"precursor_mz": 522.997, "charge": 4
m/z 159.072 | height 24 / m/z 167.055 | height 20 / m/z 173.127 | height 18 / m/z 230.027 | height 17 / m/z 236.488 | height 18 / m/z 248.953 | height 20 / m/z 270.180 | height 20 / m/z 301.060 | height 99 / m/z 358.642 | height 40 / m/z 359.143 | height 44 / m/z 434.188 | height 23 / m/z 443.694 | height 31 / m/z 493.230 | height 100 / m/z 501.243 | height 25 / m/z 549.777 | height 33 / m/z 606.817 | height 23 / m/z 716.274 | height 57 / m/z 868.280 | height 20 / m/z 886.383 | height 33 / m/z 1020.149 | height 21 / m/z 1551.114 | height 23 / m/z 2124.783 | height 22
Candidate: MHLMDYSLLVGIHDC(cam)ER
Posterior probability: 0.90
Formula: C89H141N25O27S3 | Monoisotopic mass: 2087.9591 Da | Explained intensity: 43% | Bond coverage: 4 of 16 | From protein: 1-phosphatidylinositol-5-phosphate 4-kinase (ppk-2, Q9BL73) | Taxon: Caenorhabditis elegans | Observed mass: 2087.959 Da | Stretches of unproven order: M1-L8, G11-I12, H13-R17
Peak assignments:
m/z 159.072 | height 24 | annotation ? / m/z 167.055 | height 20 | annotation ? / m/z 173.127 | height 18 | annotation ? / m/z 230.027 | height 17 | annotation ? / m/z 236.488 | height 18 | annotation ? / m/z 248.953 | height 20 | annotation ? / m/z 270.180 | height 20 | annotation internal LVG / m/z 301.060 | height 99 | annotation ? / m/z 358.642 | height 40 | annotation y5 2+ / m/z 359.143 | height 44 | annotation ? / m/z 434.188 | height 23 | annotation ? / m/z 443.694 | height 31 | annotation y7 2+ / m/z 493.230 | height 100 | annotation y8 2+ / m/z 501.243 | height 25 | annotation ? / m/z 549.777 | height 33 | annotation y9 2+ / m/z 606.817 | height 23 | annotation ? / m/z 716.274 | height 57 | annotation y5 / m/z 868.280 | height 20 | annotation ? / m/z 886.383 | height 33 | annotation y7 / m/z 1020.149 | height 21 | annotation ? / m/z 1551.114 | height 23 | annotation ? / m/z 2124.783 | height 22 | annotation ?

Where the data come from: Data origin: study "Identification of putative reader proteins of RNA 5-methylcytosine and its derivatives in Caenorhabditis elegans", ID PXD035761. Derived from Caenorhabditis elegans. Experimental condition: material: whole worm lysate, RNA bait pulldown; time: gravid adult; medium: NGM plates with E. coli HB101. Enzymatic digestion was performed using trypsin. Spectrometer: Q Exactive. Fragment m/z values are singly charged equivalents where a charge could be assigned, and as recorded otherwise.